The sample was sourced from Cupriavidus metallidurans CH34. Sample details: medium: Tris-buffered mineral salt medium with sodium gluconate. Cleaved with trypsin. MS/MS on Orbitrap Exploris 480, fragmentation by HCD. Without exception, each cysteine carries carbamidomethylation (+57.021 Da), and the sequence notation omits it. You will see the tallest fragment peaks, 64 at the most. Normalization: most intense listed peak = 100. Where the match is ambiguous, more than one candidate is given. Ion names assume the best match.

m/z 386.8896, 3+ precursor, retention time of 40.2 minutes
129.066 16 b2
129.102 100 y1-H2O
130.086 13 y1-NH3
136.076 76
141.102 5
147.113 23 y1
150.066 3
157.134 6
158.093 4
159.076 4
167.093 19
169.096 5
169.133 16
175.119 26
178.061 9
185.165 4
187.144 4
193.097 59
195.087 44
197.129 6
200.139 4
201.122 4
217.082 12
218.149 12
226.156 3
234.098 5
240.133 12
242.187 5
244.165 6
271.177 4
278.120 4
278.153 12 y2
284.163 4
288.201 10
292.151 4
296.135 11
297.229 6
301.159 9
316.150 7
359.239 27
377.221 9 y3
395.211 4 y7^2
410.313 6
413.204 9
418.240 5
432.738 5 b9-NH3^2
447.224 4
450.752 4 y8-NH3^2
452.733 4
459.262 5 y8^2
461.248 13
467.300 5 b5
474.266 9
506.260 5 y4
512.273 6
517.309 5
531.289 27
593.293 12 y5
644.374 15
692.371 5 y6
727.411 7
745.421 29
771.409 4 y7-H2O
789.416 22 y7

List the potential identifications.
GAIKPVSQ[Deamidated]VMK
Assignment confidence: 0.99

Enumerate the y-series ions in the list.
y1, y2, y3, y4, y5, y6, y7 and y8.

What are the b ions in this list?
b2 and b5.